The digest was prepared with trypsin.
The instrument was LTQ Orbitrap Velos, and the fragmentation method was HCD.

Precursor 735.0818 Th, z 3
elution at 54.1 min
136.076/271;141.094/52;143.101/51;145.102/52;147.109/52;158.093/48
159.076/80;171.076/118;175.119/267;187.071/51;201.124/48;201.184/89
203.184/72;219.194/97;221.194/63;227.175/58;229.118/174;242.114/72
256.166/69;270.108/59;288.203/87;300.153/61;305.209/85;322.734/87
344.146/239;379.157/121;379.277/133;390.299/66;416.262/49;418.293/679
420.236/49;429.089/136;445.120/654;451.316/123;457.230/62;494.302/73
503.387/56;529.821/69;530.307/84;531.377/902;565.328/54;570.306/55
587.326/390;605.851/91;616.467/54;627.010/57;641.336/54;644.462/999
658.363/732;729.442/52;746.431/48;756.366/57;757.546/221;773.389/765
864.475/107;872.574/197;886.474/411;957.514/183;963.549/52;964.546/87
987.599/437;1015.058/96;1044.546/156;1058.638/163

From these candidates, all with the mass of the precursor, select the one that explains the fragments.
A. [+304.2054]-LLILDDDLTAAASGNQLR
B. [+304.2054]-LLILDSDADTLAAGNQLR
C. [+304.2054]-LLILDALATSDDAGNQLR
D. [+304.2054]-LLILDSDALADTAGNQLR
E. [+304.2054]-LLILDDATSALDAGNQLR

The answer is E.

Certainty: 99%
Matched peaks: b(3) = 644.462, b(2) = 531.377, y(7) = 773.389, y(6) = 658.363, b(1) = 418.293, b(6) = 987.599, y(8) = 886.474, y(5) = 587.326, y(1) = 175.119, internal-LDD = 344.146, b(4) = 757.546, b(5) = 872.574, y(9) = 957.514, internal-LD = 229.118, b(7) = 1058.638, y(10) = 1044.546, y(2) = 288.203, tag ion = 305.209, y(4) = 530.307, internal-SA = 159.076, a(1) = 390.299, internal-ILDD = 457.230, internal-ALD = 300.153, internal-LI = 227.175, y(7)-NH3 = 756.366, a(2) = 503.387, y(5)-NH3 = 570.306, y(6)-NH3 = 641.336, a(3) = 616.467, internal-DA = 187.071, y(3) = 416.262, internal-LD-CO = 201.124, y(1)-NH3 = 158.093